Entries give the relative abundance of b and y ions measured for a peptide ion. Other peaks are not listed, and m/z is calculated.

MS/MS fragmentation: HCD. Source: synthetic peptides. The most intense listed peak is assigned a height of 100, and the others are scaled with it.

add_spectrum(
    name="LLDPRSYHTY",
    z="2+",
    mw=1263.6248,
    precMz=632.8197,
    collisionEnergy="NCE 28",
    peaks=[
    (182.081, 21, "y1"),
    (227.175, 9, "b2"),
    (283.129, 28, "y2"),
    (342.202, 12, "b3"),
    (420.188, 4, "y3"),
    (462.222, 100, "y7++"),
    (491.759, 32, "b8++"),
    (542.283, 42, "b9++"),
    (576.278, 5, "y9++"),
    (845.452, 10, "b7"),
    (923.437, 30, "y7"),
    (982.510, 16, "b8"),
    (1038.464, 10, "y8"),
    (1151.548, 1, "y9")
]
)

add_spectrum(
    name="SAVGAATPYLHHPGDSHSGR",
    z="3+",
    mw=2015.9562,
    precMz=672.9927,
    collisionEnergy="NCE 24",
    peaks=[
    (159.076, 10, "b2"),
    (258.145, 9, "b3"),
    (315.166, 5, "b4"),
    (386.203, 6, "b5"),
    (406.686, 3, "y8++"),
    (457.241, 4, "b6"),
    (543.263, 3, "y5"),
    (543.745, 2, "y10++"),
    (558.288, 4, "b7"),
    (600.287, 1, "y11++"),
    (681.819, 1, "y12++"),
    (730.345, 47, "y13++"),
    (780.869, 34, "y14++"),
    (781.373, 16, "b16++"),
    (812.365, 10, "y8"),
    (816.387, 44, "y15++"),
    (851.906, 19, "y16++"),
    (880.417, 100, "y17++"),
    (929.951, 15, "y18++"),
    (949.423, 2, "y9")
]
)

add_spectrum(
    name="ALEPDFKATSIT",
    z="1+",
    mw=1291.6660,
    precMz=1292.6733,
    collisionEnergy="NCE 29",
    peaks=[
    (185.128, 12, "b2"),
    (314.171, 14, "b3"),
    (421.229, 2, "y4"),
    (526.251, 7, "b5"),
    (620.361, 43, "y6"),
    (673.319, 55, "b6"),
    (767.430, 36, "y7"),
    (801.414, 27, "b7"),
    (872.451, 100, "b8"),
    (882.457, 2, "y8"),
    (973.499, 66, "b9"),
    (979.509, 74, "y9"),
    (1060.531, 39, "b10"),
    (1108.552, 10, "y10"),
    (1173.615, 73, "b11")
]
)

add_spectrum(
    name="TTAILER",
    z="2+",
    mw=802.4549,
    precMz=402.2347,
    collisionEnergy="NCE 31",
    peaks=[
    (175.119, 10, "y1"),
    (203.103, 15, "b2"),
    (265.668, 1, "y4++"),
    (274.140, 3, "b3"),
    (304.162, 5, "y2"),
    (417.246, 32, "y3"),
    (530.330, 38, "y4"),
    (601.367, 100, "y5"),
    (702.414, 13, "y6")
]
)

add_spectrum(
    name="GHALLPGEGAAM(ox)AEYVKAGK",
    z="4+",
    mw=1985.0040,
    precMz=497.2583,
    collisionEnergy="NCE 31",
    peaks=[
    (147.113, 35, "y1"),
    (195.088, 28, "b2"),
    (204.134, 16, "y2"),
    (266.125, 65, "b3"),
    (275.171, 31, "y3"),
    (295.176, 7, "b6++"),
    (323.687, 5, "b7++"),
    (333.203, 4, "y6++"),
    (379.209, 84, "b4"),
    (403.266, 30, "y4"),
    (433.243, 13, "y8++"),
    (492.293, 100, "b5"),
    (498.913, 6, "y15+++"),
    (502.335, 15, "y5"),
    (542.279, 19, "y10++"),
    (574.303, 15, "y17+++"),
    (577.797, 6, "y11++"),
    (606.308, 16, "y12++"),
    (646.367, 19, "b7"),
    (665.398, 34, "y6"),
    (699.340, 9, "y14++"),
    (775.410, 5, "b8"),
    (794.441, 18, "y7"),
    (832.431, 5, "b9"),
    (865.478, 34, "y8")
]
)

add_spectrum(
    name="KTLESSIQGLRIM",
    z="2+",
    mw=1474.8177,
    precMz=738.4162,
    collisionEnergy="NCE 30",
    peaks=[
    (150.058, 3, "y1"),
    (230.150, 25, "b2"),
    (263.142, 5, "y2"),
    (343.234, 14, "b3"),
    (419.243, 21, "y3"),
    (472.277, 15, "b4"),
    (532.328, 6, "y4"),
    (559.309, 10, "b5"),
    (589.349, 50, "y5"),
    (607.349, 47, "b11++"),
    (646.341, 8, "b6"),
    (663.891, 22, "b12++"),
    (717.408, 55, "y6"),
    (759.425, 13, "b7"),
    (830.492, 27, "y7"),
    (887.483, 11, "b8"),
    (917.524, 42, "y8"),
    (944.505, 4, "b9"),
    (1004.556, 100, "y9"),
    (1057.589, 4, "b10"),
    (1133.598, 69, "y10"),
    (1246.682, 83, "y11"),
    (1347.730, 67, "y12")
]
)

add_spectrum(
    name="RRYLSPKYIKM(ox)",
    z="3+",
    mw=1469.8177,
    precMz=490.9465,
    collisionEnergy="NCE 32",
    peaks=[
    (166.053, 100, "y1"),
    (238.640, 2, "b3++"),
    (294.148, 57, "y2"),
    (338.698, 6, "b5++"),
    (398.225, 2, "y6++"),
    (407.232, 4, "y3"),
    (451.272, 42, "b7++"),
    (532.804, 66, "b8++"),
    (570.296, 6, "y4"),
    (589.346, 91, "b9++"),
    (589.357, 91, "b4"),
    (653.393, 98, "b10++"),
    (1064.600, 3, "b8")
]
)

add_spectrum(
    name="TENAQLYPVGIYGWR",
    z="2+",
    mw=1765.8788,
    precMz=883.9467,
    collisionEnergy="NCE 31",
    peaks=[
    (175.119, 4, "y1"),
    (231.098, 11, "b2"),
    (345.140, 12, "b3"),
    (361.198, 1, "y2"),
    (416.178, 12, "b4"),
    (418.220, 5, "y3"),
    (474.259, 1, "y8++"),
    (544.236, 5, "b5"),
    (555.790, 1, "y9++"),
    (581.283, 9, "y4"),
    (657.320, 7, "b6"),
    (694.367, 2, "y5"),
    (751.389, 11, "y6"),
    (820.384, 2, "b7"),
    (850.457, 3, "y7"),
    (947.510, 100, "y8"),
    (1110.573, 56, "y9"),
    (1223.657, 26, "y10"),
    (1351.716, 12, "y11"),
    (1422.753, 5, "y12"),
    (1536.796, 1, "y13")
]
)

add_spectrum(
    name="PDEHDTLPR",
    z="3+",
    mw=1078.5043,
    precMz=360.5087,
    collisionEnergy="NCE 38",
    peaks=[
    (136.589, 2, "y2++"),
    (175.119, 67, "y1"),
    (213.087, 16, "b2"),
    (240.098, 22, "b4++"),
    (272.172, 100, "y2"),
    (297.611, 22, "b5++"),
    (342.130, 10, "b3"),
    (348.135, 3, "b6++"),
    (369.698, 26, "y6++"),
    (385.256, 25, "y3"),
    (479.188, 6, "b4"),
    (486.303, 83, "y4"),
    (491.733, 1, "y8++"),
    (594.215, 6, "b5"),
    (601.330, 68, "y5"),
    (695.263, 1, "b6"),
    (738.389, 9, "y6")
]
)

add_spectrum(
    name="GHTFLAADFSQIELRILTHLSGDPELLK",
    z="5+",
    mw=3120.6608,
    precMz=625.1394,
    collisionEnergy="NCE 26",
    peaks=[
    (147.113, 5, "y1"),
    (187.144, 3, "y3++"),
    (195.088, 3, "b2"),
    (296.135, 2, "b3"),
    (314.166, 10, "b6++"),
    (349.685, 10, "b7++"),
    (373.281, 3, "y3"),
    (407.198, 5, "b8++"),
    (443.204, 9, "b4"),
    (524.248, 2, "b10++"),
    (554.803, 6, "y10++"),
    (556.288, 33, "b5"),
    (569.005, 4, "y15+++"),
    (599.376, 26, "y5"),
    (605.327, 4, "y11++"),
    (612.019, 8, "y16+++"),
    (627.325, 56, "b6"),
    (649.714, 17, "y17+++"),
    (692.400, 35, "y18+++"),
    (698.362, 16, "b7"),
    (718.411, 3, "y13++"),
    (721.411, 100, "y19+++"),
    (770.434, 59, "y20+++"),
    (771.425, 29, "y7"),
    (803.429, 15, "b22+++"),
    (808.776, 65, "y21+++"),
    (813.389, 31, "b8"),
    (832.455, 39, "y22+++"),
    (856.134, 7, "y23+++"),
    (858.457, 13, "y8"),
    (917.525, 4, "y16++"),
    (971.541, 5, "y9")
]
)

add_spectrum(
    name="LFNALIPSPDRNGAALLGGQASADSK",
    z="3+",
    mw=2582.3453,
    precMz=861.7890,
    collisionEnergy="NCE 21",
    peaks=[
    (147.113, 1, "y1"),
    (261.160, 2, "b2"),
    (375.203, 2, "b3"),
    (446.240, 6, "b4"),
    (507.241, 1, "y5"),
    (559.324, 11, "b5"),
    (672.408, 17, "b6"),
    (733.891, 2, "b14++"),
    (763.358, 3, "y8"),
    (769.410, 7, "b15++"),
    (820.380, 13, "y9"),
    (825.952, 7, "b16++"),
    (864.437, 2, "y18++"),
    (882.494, 7, "b17++"),
    (911.005, 2, "b18++"),
    (933.464, 6, "y10"),
    (956.480, 100, "y20++"),
    (1013.022, 21, "y21++"),
    (1046.548, 2, "y11"),
    (1069.564, 9, "y22++"),
    (1105.082, 4, "y23++"),
    (1162.104, 4, "y24++")
]
)